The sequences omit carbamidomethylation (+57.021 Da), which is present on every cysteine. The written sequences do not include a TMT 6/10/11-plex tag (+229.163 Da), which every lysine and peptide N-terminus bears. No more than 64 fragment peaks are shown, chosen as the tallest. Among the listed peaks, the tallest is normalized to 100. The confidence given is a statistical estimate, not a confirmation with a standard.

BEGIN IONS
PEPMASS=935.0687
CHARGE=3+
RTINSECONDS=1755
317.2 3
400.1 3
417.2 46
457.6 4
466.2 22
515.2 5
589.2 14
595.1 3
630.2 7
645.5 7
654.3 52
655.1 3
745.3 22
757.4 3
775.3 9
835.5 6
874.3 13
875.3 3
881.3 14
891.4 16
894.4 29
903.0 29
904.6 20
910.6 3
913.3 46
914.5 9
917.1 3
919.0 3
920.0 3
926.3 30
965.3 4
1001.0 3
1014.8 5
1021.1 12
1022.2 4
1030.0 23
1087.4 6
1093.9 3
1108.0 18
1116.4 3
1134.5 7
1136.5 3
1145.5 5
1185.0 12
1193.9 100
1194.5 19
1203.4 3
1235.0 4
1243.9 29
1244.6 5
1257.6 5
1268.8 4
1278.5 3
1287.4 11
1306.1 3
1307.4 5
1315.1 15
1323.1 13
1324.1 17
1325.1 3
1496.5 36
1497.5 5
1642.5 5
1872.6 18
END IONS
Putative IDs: {"SPSEDEFLSCDSSSDRGEGDGQGR": "high, 99%"}
Molecular formula: C107[13C]4H172N33[15N]O49S; Calculated mass: 2802.1838 Da; Organism: Homo sapiens
Ions assigned:
417.2	y4
589.2	y6
775.3	y8
466.2	y9^2
1307.4	y13
654.3	y13^2
835.5	y16^2
965.3	y18^2
1030.0	y19^2
1087.4	y20^2
1243.9	y23^2
317.2	b1
630.2	b4
745.3	b5
874.3	b6
1134.5	b8
1496.5	b11
1872.6	b15
1014.8	b16^2
1108.0	b18^2
1136.5	b19^2
1193.9	b20^2
1315.1	b23^2
400.1	y4-17
515.2	y5-17
913.3	y9-18
1021.1	y19-18^2
1235.0	y23-18^2
1185.0	b20-18^2
1306.1	b23-18^2
875.3	b6 iso1
914.5	y9-18 iso1
1497.5	b11 iso1

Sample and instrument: Organism: Homo sapiens. Cleavage enzyme: trypsin. Instrument and fragmentation method: Orbitrap Fusion Lumos, CID. Expect fragment mass errors of up to 0.5 m/z.